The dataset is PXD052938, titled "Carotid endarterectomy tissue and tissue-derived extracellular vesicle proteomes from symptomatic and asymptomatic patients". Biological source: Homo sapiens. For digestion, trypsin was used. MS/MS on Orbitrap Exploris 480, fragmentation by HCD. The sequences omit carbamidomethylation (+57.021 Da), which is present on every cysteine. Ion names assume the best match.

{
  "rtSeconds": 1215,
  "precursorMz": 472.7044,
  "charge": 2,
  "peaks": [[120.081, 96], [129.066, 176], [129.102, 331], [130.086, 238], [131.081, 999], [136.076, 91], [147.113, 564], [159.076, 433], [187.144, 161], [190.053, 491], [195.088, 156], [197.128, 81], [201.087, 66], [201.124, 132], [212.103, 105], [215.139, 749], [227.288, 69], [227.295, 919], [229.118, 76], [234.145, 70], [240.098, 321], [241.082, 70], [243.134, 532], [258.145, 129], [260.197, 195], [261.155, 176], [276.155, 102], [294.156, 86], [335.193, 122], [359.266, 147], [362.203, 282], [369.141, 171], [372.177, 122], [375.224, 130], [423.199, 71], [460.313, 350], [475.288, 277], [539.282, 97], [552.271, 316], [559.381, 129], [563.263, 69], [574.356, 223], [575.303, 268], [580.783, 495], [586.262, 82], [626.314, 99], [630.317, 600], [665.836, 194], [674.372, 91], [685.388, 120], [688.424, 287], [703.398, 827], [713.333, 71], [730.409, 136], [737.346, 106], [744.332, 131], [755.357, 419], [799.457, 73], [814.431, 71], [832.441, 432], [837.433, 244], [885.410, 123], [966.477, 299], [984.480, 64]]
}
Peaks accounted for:
y1+ +K: 147.113
y2+ +S: 234.145
y3+ +T: 335.193
y5+ +GF: 539.282
y6+ +S: 626.314
y7+ +E: 755.357
b1+ +[Acetyl]-M[Oxidation]: 190.053
y1-H2O+: 129.102
y1-NH3+: 130.086
y7-H2O+: 737.346
Imm-F: 120.081
Peptide call: [Acetyl]-M[Oxidation]ESGFTSK
Confidence: 90%
Alternative assignments: none close
PTMs: acetylation on the N-terminus and oxidation on M1
Elemental formula: C39H61N9O16S
Monoisotopic mass: 943.3957 Da
Precursor error: -1.5 ppm
Protein's organism: Homo sapiens
Observed mass: 943.394 Da
Probably co-isolated: SAVGHEYVAEVEK (3+), giving b2+ 159.076, b3+ 258.145, y2+ 276.155, y3+ 375.224, y5+ 575.303, y6+ 674.372, b7+ 744.332, y7+ 837.433, y8+ 966.477